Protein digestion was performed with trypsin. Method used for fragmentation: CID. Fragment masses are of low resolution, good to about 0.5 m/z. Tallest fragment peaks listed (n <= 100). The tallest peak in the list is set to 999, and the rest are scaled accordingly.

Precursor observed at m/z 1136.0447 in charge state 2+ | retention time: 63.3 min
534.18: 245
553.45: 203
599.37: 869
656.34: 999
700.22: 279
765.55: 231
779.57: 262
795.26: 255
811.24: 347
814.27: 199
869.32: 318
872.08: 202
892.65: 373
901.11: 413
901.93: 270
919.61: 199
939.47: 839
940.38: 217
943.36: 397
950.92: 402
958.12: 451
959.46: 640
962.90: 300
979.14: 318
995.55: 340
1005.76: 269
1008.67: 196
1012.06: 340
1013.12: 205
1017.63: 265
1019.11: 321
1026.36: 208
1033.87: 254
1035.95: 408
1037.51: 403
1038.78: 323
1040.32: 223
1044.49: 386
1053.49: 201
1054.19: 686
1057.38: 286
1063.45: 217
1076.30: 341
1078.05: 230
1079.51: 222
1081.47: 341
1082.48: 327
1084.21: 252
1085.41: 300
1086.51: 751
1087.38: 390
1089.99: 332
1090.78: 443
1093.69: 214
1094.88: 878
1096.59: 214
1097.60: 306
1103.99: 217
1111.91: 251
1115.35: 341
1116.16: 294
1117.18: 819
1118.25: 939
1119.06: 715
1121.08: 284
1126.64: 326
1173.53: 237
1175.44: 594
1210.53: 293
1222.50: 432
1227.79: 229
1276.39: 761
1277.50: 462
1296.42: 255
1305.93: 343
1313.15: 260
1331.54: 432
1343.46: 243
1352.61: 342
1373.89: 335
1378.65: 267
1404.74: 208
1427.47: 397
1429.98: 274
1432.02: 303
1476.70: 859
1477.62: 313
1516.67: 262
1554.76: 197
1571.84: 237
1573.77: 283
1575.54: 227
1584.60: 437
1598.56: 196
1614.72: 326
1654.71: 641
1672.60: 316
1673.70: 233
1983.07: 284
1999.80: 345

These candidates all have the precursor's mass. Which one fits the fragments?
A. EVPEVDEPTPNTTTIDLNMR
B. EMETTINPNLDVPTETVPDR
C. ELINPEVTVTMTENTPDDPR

ELINPEVTVTMTENTPDDPR, listed as C.

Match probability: 99%
What each peak is:
ion	m/z
y(5)	599.37
y(13)	1476.70
y(11)	1276.39
y(10)	1175.44
y(11) 13C	1277.50
y(8)	943.36
y(9)	1044.49
b(18)	1999.80
b(9)	995.55
b(15)	1672.60
y(13) 13C	1477.62
b(11)-NH3	1210.53
y(6)	700.22
y(14)-H2O++	779.57
b(7)	795.26
b(14)	1571.84
b(15) 13C	1673.70
b(11)	1227.79
y(14)	1575.54
b(10)-NH3	1079.51
b(10)	1096.59
y(9)-H2O	1026.36
y(7)	814.27
b(14)-NH3	1554.76